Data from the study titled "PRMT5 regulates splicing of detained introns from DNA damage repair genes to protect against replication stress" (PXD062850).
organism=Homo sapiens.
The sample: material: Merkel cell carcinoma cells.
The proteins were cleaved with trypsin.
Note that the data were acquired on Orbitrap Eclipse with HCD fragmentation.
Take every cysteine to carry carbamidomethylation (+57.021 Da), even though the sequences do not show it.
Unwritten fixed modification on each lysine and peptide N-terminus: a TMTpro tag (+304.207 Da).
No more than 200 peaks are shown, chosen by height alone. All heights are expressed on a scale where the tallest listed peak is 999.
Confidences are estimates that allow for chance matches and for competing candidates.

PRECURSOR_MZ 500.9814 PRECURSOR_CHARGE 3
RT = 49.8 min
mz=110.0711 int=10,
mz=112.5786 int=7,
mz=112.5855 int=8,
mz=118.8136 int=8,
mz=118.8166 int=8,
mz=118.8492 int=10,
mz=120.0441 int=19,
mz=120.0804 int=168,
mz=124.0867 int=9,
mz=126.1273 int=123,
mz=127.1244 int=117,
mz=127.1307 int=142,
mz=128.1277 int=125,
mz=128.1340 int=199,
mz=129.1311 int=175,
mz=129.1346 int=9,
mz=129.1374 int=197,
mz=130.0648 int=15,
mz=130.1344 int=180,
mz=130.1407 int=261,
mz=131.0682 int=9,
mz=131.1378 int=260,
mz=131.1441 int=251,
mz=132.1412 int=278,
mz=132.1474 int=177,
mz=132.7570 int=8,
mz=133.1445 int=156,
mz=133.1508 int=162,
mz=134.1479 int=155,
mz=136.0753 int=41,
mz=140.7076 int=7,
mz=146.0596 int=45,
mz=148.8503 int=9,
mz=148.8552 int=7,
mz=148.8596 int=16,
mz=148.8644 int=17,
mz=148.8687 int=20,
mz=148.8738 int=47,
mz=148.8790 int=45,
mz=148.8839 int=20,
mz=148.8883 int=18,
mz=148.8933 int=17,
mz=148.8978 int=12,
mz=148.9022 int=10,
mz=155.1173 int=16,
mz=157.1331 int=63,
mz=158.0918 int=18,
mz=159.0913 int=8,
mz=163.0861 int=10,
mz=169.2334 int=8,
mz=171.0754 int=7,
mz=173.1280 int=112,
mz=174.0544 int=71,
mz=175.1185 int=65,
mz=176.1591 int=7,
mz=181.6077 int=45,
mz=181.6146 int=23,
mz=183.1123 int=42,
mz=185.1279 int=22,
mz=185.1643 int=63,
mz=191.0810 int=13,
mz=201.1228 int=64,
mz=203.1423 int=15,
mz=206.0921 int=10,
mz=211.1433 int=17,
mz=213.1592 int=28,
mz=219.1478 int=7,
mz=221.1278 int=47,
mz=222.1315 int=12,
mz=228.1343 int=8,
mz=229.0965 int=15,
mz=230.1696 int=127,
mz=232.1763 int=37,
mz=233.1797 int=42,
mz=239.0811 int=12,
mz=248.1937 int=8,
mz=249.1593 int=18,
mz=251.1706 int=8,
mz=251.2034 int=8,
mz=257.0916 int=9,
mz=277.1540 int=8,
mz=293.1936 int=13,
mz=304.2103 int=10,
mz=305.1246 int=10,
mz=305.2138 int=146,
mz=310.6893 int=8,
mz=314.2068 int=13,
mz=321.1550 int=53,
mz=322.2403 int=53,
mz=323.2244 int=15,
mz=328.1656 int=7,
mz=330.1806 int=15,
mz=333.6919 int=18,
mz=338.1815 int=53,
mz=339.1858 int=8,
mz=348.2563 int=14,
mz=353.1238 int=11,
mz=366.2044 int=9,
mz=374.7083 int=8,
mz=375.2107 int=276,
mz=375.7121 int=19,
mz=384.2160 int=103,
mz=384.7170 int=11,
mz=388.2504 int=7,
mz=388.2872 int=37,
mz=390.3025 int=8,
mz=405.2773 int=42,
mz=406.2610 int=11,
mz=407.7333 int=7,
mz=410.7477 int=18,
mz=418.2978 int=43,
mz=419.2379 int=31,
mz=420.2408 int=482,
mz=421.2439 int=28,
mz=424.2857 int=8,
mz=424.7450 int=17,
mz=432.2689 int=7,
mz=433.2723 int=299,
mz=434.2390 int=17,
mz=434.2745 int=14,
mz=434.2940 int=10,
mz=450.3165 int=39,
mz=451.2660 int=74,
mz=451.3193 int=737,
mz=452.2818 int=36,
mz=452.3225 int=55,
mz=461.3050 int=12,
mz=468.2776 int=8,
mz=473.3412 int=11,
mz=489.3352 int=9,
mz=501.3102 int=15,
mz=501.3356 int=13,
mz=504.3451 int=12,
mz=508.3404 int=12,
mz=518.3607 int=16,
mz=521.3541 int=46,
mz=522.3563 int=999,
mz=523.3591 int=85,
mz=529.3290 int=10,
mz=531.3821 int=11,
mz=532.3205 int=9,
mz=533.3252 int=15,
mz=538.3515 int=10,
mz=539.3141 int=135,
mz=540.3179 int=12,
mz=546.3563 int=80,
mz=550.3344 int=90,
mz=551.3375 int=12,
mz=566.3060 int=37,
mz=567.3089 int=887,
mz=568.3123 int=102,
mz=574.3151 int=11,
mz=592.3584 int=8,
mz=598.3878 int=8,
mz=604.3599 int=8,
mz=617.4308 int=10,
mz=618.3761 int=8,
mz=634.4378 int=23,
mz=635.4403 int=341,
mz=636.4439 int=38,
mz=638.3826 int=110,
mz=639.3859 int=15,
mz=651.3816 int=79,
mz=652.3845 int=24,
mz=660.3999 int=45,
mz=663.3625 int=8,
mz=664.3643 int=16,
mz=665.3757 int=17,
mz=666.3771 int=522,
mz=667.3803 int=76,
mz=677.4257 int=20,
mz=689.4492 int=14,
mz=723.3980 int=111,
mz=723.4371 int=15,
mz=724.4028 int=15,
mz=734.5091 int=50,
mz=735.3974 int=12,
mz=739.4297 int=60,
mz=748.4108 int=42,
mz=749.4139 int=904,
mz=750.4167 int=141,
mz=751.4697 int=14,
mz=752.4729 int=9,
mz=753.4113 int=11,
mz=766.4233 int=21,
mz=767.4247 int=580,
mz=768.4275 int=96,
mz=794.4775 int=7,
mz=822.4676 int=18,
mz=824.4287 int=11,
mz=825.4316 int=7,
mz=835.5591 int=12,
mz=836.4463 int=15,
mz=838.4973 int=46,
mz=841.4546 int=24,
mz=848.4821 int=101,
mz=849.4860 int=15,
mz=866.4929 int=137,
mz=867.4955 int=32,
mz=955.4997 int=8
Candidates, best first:
  DFVTVLAK (0.99)
Formula: C58[13C]14H119N11[15N]4O18
Calculated monoisotopic mass: 1499.9209 Da
Matched intensity: 74%
Bond coverage: 7 of 7
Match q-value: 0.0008
Observed mass: 1499.922 Da
Residues whose order the peaks leave open: none
Peak annotations: {"120.08": "imm. F", "126.13": "reporter", "127.12": "reporter", "127.13": "reporter", "128.13": "reporter", "128.13": "reporter", "129.13": "reporter", "129.13": "reporter", "129.14": "reporter", "130.13": "reporter", "130.14": "reporter", "131.14": "reporter", "131.14": "reporter", "132.14": "reporter", "132.15": "reporter", "133.14": "reporter", "133.15": "reporter", "134.15": "reporter", "157.13": "LA-CO internal", "173.13": "VT-CO internal", "183.11": "VT-H2O internal", "185.13": "LA internal", "185.16": "VL-CO internal", "201.12": "VT internal", "213.16": "VL internal", "305.21": "tag ion", "314.21": "TVL internal", "420.24": "b1", "421.24": "b1 iso1", "434.29": "y1-NH3", "451.32": "y1", "452.32": "y1 iso1", "504.35": "y2-H2O", "522.36": "y2", "523.36": "y2 iso1", "539.31": "a2", "540.32": "a2 iso1", "567.31": "b2", "568.31": "b2 iso1", "617.43": "y3-H2O", "635.44": "y3", "636.44": "y3 iso1", "638.38": "a3", "639.39": "a3 iso1", "666.38": "b3", "667.38": "b3 iso1", "734.51": "y4", "739.43": "a4", "749.41": "b4-H2O", "750.42": "b4-H2O iso1", "767.42": "b4", "768.43": "b4 iso1", "835.56": "y5", "838.50": "a5", "848.48": "b5-H2O", "849.49": "b5-H2O iso1", "866.49": "b5", "867.50": "b5 iso1"}